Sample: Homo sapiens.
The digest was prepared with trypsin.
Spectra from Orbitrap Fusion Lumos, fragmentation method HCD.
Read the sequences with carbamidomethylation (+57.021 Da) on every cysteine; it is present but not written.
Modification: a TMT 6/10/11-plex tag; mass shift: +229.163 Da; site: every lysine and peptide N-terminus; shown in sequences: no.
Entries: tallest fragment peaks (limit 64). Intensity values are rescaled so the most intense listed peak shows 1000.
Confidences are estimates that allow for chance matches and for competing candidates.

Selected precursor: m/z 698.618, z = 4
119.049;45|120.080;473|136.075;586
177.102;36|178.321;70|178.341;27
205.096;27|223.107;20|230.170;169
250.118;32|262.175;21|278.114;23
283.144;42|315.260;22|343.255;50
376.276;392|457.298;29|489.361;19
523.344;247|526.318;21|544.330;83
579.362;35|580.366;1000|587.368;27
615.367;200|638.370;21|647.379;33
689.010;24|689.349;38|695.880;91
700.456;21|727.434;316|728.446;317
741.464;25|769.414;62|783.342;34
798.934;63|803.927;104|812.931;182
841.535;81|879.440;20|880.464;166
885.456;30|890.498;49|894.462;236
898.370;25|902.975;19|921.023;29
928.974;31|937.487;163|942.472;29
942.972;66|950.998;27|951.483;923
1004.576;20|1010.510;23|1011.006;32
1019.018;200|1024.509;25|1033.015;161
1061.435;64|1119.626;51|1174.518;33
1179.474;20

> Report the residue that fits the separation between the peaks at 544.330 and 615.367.
For a gap of 71.037, the match is alanine (A), with residue mass 71.037.

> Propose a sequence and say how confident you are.
LNSAIIYDRDFSYNYFGFK, high, 99%

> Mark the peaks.
| m/z | ion |
|---|---|
| 120.08 | imm F |
| 136.08 | imm Y |
| 177.10 | FG-CO internal |
| 205.10 | FG internal |
| 230.17 | cleaved tag |
| 250.12 | YN-CO internal |
| 262.18 | y2^2+ |
| 278.11 | YN internal |
| 315.26 | a1 |
| 343.26 | b1 |
| 376.28 | y1 |
| 457.30 | b2 |
| 523.34 | y2 |
| 526.32 | b3-H2O |
| 544.33 | b3 |
| 580.37 | y3 |
| 587.37 | a4 |
| 615.37 | b4 |
| 638.37 | b9^2+ |
| 695.88 | b10^2+ |
| 700.46 | a5 |
| 727.43 | y4 |
| 728.45 | b5 |
| 769.41 | b11^2+ |
| 803.93 | b12-H2O^2+ |
| 812.93 | b12^2+ |
| 841.54 | b6 |
| 885.46 | b13-H2O^2+ |
| 890.50 | y5 |
| 894.46 | b13^2+ |
| 942.47 | b14-H2O^2+ |
| 942.97 | b14-NH3^2+ |
| 951.48 | b14^2+ |
| 1024.51 | b15-NH3^2+ |
| 1033.02 | b15^2+ |
| 1119.63 | b8 |